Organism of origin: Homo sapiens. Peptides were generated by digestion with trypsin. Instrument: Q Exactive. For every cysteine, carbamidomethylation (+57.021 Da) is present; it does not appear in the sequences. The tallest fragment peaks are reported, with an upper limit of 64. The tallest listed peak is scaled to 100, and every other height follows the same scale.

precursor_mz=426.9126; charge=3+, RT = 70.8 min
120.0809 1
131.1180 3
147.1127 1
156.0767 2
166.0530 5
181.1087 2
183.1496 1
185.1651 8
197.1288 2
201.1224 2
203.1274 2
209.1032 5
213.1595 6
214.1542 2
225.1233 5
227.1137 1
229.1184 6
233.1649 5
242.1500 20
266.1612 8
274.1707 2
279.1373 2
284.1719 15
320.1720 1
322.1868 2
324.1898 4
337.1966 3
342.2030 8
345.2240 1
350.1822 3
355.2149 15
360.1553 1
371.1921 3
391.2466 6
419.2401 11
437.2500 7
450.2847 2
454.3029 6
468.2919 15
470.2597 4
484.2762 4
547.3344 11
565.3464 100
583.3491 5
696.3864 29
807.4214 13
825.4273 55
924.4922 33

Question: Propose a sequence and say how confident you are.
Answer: LQIVEMPLAHK
Probability: 99%

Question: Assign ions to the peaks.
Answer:
565.3464,y5
825.4273,y7
924.4922,y8
696.3864,y6
242.1500,b2
284.1719,y2
468.2919,y4
807.4214,y7-H2O
419.2401,int. PLAH
342.2030,int. IVE
266.1612,y2-H2O
185.1651,int. IV-CO
229.1184,int. VE
213.1595,int. IV
454.3029,b4
209.1032,int. AH
225.1233,b2-NH3
583.3491,b5
470.2597,int. QIVE
324.1898,int. IVE-H2O
337.1966,y3-H2O
214.1542,a2
450.2847,y4-H2O
322.1868,int. LAH
201.1224,int. VE-CO
181.1087,int. AH-CO
147.1127,y1

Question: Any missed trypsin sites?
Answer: None were missed.

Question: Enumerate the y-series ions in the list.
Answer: y1, y2, y4, y5, y6, y7 and y8.